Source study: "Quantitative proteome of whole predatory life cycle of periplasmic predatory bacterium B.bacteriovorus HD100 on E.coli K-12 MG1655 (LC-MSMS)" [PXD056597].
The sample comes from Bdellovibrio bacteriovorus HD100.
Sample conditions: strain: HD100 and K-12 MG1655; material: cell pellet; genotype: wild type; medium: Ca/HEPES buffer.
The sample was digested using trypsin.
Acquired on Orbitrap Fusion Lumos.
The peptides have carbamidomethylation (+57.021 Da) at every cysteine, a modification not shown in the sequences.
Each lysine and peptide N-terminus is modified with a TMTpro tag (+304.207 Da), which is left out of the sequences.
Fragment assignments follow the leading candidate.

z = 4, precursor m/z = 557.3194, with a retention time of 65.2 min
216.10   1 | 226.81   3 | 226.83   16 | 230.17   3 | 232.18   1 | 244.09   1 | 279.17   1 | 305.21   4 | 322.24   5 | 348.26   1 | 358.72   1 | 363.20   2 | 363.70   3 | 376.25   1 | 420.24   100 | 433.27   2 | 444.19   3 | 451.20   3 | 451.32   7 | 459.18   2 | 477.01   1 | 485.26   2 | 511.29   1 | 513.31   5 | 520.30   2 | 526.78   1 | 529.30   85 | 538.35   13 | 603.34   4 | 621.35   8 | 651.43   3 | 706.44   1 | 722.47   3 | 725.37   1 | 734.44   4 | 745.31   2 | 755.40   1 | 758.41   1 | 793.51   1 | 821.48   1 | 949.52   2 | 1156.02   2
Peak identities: 451.32: y1 +K | 538.35: y2 +S | 651.43: y3 +I | 722.47: y4 +A | 793.51: y5 +A | 376.25: b1 +A | 433.27: b2 +G | 520.30: b3 +S | 621.35: b4 +T | 734.44: b5 +I | 949.52: b7 +SQ | 603.34: b4-H2O | 348.26: a1 | 706.44: a5 | 305.21: whole tag
Candidates, best first:
1. AGSTISQDQIQAAISK | secure, 99%
Modifications: only the fixed ones; Elemental formula: C83[13C]14H166N22[15N]4O32; Calculated mass: 2225.2513 Da; Precursor error: -1.2 ppm; Intensity explained: 18%; Cleavages seen: 11 of 15; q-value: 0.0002; Protein's organism: Bdellovibrio bacteriovorus; Stretches of unproven order: S6-Q7, D8-Q11